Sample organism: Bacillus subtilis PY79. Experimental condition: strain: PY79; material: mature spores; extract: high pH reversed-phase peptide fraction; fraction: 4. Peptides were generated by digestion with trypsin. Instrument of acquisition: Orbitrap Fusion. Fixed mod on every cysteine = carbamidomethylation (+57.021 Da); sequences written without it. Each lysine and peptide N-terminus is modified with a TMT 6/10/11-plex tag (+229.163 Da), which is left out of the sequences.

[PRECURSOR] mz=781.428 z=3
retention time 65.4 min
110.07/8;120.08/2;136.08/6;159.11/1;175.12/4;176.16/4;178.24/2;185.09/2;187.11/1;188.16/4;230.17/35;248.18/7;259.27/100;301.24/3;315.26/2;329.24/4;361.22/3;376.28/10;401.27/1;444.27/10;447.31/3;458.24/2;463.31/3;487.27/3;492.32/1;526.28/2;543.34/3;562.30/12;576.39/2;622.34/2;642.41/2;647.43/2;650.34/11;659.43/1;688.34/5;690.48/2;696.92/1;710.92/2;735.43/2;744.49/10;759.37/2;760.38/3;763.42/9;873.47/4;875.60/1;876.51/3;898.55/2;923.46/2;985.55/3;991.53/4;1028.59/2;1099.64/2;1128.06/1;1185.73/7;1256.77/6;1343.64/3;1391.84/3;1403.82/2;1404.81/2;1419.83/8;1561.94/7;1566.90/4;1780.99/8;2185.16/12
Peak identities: 175.12 y1, 361.22 y3, 562.30 y5, 923.46 y8, 1343.64 y12, 329.24 b1, 444.27 b2, 543.34 b3, 642.41 b4, 1185.73 b7, 1256.77 b8, 1419.83 b9, 1566.90 b10, 1780.99 b12, 991.53 b14++, 458.24 y4-NH3, 759.37 y7-NH3, 301.24 a1, 1391.84 a9, 120.08 imm. F, 136.08 imm. Y, 230.17 intact tag
Suggested sequence: VDVVKGEAYFVDSNSVR
Estimated probability: 0.99
Modifications: only the fixed ones
Chemical formula: C99[13C]8H170N24[15N]2O32
Bond coverage: 12 of 16
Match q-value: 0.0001
Protein match: Dihydrolipoyl dehydrogenase (pdhD, P21880)
Residues: 112-128
Observed mass: 2341.262 Da